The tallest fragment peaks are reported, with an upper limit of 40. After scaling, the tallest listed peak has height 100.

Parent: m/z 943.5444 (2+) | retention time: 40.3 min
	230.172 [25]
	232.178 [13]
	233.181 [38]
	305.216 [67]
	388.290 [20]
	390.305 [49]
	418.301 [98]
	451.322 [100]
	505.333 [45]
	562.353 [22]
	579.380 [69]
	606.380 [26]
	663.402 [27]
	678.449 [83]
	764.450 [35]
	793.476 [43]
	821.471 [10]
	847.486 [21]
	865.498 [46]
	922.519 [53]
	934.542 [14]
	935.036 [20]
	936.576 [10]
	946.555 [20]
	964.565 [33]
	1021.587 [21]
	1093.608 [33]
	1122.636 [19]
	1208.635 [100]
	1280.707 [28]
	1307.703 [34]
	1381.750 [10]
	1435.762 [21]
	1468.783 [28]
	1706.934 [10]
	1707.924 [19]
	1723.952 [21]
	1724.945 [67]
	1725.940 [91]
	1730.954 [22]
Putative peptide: [TMTpro]-LSTGTTVEDVQK[TMTpro] [secure]
Modifications: a TMTpro tag on the N-terminus and a TMTpro tag on K12
Calculated monoisotopic mass: 1885.0654 Da
Explained intensity: 78%
Backbone bonds with an ion: 11 of 11
Source protein: Pleckstrin homology-like domain family B member 2 (PHLDB2, Q86SQ0)
Organism: Homo sapiens
Observed mass: 1885.074 Da
Residues the ladder does not order: none
Fragment matches:
	230.172 [25] ?
	232.178 [13] ?
	233.181 [38] ?
	305.216 [67] tag ion
	388.290 [20] ?
	390.305 [49] a1
	418.301 [98] b1
	451.322 [100] y1
	505.333 [45] b2
	562.353 [22] y2-NH3
	579.380 [69] y2
	606.380 [26] b3
	663.402 [27] b4
	678.449 [83] y3
	764.450 [35] b5
	793.476 [43] y4
	821.471 [10] ?
	847.486 [21] b6-H2O
	865.498 [46] b6
	922.519 [53] y5
	934.542 [14] p-H2O(2+)
	935.036 [20] p-NH3(2+)
	936.576 [10] a7
	946.555 [20] b7-H2O
	964.565 [33] b7
	1021.587 [21] y6
	1093.608 [33] b8
	1122.636 [19] y7
	1208.635 [100] b9
	1280.707 [28] y9
	1307.703 [34] b10
	1381.750 [10] y10
	1435.762 [21] b11
	1468.783 [28] y11
	1706.934 [10] ?
	1707.924 [19] ?
	1723.952 [21] ?
	1724.945 [67] ?
	1725.940 [91] ?
	1730.954 [22] ?

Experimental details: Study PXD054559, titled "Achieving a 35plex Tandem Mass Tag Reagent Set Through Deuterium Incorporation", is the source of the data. The analysed material came from Homo sapiens. Sample details: material: cells. Cleavage enzyme: trypsin. Fragmentation: HCD.